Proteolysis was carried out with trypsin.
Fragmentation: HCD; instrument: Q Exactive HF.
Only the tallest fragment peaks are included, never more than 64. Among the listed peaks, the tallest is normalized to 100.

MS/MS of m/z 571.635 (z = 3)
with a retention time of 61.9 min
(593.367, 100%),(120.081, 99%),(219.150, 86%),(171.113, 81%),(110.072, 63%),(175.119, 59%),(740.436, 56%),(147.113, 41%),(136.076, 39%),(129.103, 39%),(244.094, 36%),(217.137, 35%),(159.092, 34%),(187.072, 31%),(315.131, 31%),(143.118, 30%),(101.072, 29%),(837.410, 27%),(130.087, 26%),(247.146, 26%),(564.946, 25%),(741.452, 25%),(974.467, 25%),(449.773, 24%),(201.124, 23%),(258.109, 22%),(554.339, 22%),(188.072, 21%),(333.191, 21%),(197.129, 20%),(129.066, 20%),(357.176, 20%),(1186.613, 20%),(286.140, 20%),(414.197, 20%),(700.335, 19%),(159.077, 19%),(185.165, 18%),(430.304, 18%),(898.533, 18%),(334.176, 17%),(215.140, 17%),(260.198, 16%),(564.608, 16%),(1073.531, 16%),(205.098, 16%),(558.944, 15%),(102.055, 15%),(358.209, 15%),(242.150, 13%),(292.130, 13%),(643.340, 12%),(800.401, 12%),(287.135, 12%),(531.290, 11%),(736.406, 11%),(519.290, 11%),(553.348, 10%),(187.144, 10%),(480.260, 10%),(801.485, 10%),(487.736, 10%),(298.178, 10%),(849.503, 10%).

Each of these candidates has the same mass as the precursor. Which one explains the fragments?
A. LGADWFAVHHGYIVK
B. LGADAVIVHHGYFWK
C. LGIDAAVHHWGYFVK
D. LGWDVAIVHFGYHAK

LGADAVIVHHGYFWK, candidate B.

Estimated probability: 0.99
Fragment assignments: y1 (147.113), y2 (333.191), y3 (480.260), y5 (700.335), y6 (837.410), y7 (974.467), y7^2 (487.736), y8 (1073.531), y9 (1186.613), y10^2 (643.340), y14^2 (800.401), b2 (171.113), b3 (242.150), b4 (357.176), y1-H2O (129.103), y1-NH3 (130.087), a2 (143.118), GAD internal (244.094), ADA internal (258.109), DAV internal (286.140), GADA internal (315.131), immonium H (110.072), immonium F (120.081), immonium Y (136.076), immonium W (159.092)